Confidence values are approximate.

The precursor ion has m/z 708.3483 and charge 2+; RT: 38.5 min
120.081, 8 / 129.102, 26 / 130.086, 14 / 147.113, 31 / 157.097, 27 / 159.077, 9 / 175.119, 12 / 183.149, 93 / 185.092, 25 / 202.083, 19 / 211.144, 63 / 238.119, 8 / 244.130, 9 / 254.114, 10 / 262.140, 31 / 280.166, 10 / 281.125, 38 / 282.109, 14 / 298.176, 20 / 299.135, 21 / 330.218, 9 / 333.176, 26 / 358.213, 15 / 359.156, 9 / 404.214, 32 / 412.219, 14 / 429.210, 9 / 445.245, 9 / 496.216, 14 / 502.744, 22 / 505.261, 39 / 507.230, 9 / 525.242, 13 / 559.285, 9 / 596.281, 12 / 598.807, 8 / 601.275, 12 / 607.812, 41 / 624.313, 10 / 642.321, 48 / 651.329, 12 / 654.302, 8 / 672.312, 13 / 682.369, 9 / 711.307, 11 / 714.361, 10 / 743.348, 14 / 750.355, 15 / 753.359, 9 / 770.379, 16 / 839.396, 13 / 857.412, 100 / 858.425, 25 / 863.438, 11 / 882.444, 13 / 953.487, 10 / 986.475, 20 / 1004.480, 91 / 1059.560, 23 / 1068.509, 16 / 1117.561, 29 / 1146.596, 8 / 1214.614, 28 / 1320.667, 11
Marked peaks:
y1+: 147.113
y2+: 262.140
y3+: 333.176
y4+: 404.214
y5+: 505.261
y6+: 642.321
y7+: 770.379
y8+: 857.412
y8++: 429.210
y9+: 1004.480
y9++: 502.744
y10+: 1117.561
y11+: 1214.614
y11++: 607.812
y12++: 651.329
b2+: 202.083
b3+: 299.135
b4+: 412.219
b5+: 559.285
y1-H2O+: 129.102
y1-NH3+: 130.086
y2-H2O+: 244.130
y6-H2O+: 624.313
y7-NH3+: 753.359
y8-H2O+: 839.396
y9-H2O+: 986.475
y11-H2O++: 598.807
b3-H2O+: 281.125
int. SP-CO: 157.097
int. PL-CO: 183.149
int. SP: 185.092
int. PL: 211.144
int. SPL-H2O: 280.166
int. SPL: 298.176
int. PLF: 358.213
int. TAAD: 359.156
int. SPLF: 445.245
imm(F): 120.081
Top candidate: [+43.0058]-ASPLFSQHTAADK (confidence 0.99)
Elemental formula: C61H94N18O21
Monoisotopic mass: 1414.6841 Da
Precursor error: -1.4 ppm
Explained intensity: 77%
Bond coverage: 12 of 12
Observed mass: 1414.682 Da

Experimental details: The material is from Homo sapiens. Sample conditions: clinical group: histologically normal; time: adult; material: CD4+ T cells; extract: basic reversed-phase peptide fractionation; method: basic reversed-phase fractionation, LTQ Orbitrap Elite; fraction: 05. Enzyme: trypsin. Ions fragmented via HCD.